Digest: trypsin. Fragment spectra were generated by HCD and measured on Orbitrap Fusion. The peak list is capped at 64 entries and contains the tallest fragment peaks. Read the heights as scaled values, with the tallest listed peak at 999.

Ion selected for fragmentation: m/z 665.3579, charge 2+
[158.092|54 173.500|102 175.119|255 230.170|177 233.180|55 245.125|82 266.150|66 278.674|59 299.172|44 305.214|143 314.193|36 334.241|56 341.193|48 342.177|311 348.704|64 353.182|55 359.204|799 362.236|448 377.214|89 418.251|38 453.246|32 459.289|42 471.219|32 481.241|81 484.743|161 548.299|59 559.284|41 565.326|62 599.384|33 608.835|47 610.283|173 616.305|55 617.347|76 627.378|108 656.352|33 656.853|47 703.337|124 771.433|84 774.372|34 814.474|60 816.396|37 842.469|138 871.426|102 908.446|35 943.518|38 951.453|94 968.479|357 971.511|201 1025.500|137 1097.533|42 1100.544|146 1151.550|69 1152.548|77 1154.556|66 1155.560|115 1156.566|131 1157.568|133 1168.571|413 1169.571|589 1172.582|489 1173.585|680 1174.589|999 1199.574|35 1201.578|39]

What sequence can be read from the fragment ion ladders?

The precursor ion (m/z 665.3579, charge 2+) has a neutral mass of 1328.701 Da.

The y series goes from the C-terminus, and its starting value is water plus a proton (19.018):
y1 175.119: +156.101 = R
y3 359.204: +184.085 = a gap that could be P + S
y5 559.284: +200.080 = a gap that could be A + E
y6 616.305: +57.021 = G
y7 703.337: +87.032 = S
y8 774.372: +71.035 = A
y9 871.426: +97.054 = P
y10 968.479: +97.053 = P
Delta (MH+ - last y): 361.23 = G with the terminal +304.21

The b series is read from the N-terminus and starts from a proton (1.007):
b1 362.236: +361.229 = G with the terminal +304.21
b2 459.289: +97.053 = P
b4 627.378: +168.089 = a gap that could be A + P
b6 771.433: +144.055 = a gap that could be G + S
b7 842.469: +71.036 = A
b8 971.511: +129.042 = E
The whole peptide (MH+ - H2O) lies 340.19 above the last b ion, matching a gap (residues unknown)

So far the sequence reads (+304.21)-GPPASGAE(184.085 Da)R, with masses in place of the unread parts.

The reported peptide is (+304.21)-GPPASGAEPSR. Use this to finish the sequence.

Gap 184.085 -> PS (184.085)
The whole peptide comes to 1328.701 Da, against 1328.701 measured.

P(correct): 0.99
Peak identities:
- y1-NH3, 158.092
- y1, 175.119
- y2-NH3, 245.125
- int. PPA, 266.150
- whole tag, 305.214
- a1, 334.241
- y3-H2O, 341.193
- y3-NH3, 342.177
- int. PPAS, 353.182
- y3, 359.204
- b1, 362.236
- b2, 459.289
- y4-NH3, 471.219
- int. PPASGA, 481.241
- y10++, 484.743
- y5, 559.284
- a4, 599.384
- y6, 616.305
- b4, 627.378
- prec-H2O++, 656.352
- prec-H2O++ iso1, 656.853
- y7, 703.337
- b6, 771.433
- y8, 774.372
- a7, 814.474
- b7, 842.469
- y9, 871.426
- a8, 943.518
- y10-NH3, 951.453
- y10, 968.479
- b8, 971.511